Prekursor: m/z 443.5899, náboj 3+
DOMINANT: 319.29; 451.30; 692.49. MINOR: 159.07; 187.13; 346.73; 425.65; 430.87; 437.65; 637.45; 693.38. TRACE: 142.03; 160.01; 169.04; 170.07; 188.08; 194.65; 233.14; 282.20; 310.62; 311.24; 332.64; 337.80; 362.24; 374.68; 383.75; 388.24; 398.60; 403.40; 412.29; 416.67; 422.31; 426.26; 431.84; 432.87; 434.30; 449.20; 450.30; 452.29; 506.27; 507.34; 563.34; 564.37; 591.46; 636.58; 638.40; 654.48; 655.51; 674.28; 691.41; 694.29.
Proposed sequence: (tmtpro)-GSGGEWK(tmtpro) - secure
Modifications: a TMTpro tag on the N-terminus and a TMTpro tag on K7 | Elemental formula: C47[13C]14H95N11[15N]4O17 | Calculated monoisotopic mass: 1327.7381 Da | Error: +7.3 ppm | Explained intensity: 81% | Backbone bonds with an ion: 4 of 6 | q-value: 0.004 | Measured neutral mass: 1327.748 Da
Peaks accounted for:
- imm. W, 159.07
- b4²⁺, 282.20
- y2²⁺, 319.29
- b5-H2O²⁺, 337.80
- b5²⁺, 346.73
- y3²⁺, 383.75
- b6-H2O²⁺, 430.87
- p-H2O³⁺, 437.65
- y1, 451.30
- y1 iso1, 452.29
- b3, 506.27
- b3 iso1, 507.34
- b4, 563.34
- b4 iso1, 564.37
- y2, 637.45
- y2 iso1, 638.40
- b5-H2O, 674.28
- b5, 692.49
- b5 iso1, 693.38

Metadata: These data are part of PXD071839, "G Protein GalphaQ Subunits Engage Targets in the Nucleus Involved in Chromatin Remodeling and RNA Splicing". Biological source: Homo sapiens. The proteins were cleaved with trypsin. Tandem mass spectra were obtained on Orbitrap Fusion by means of CID fragmentation. Fragment tolerance: 0.5 m/z.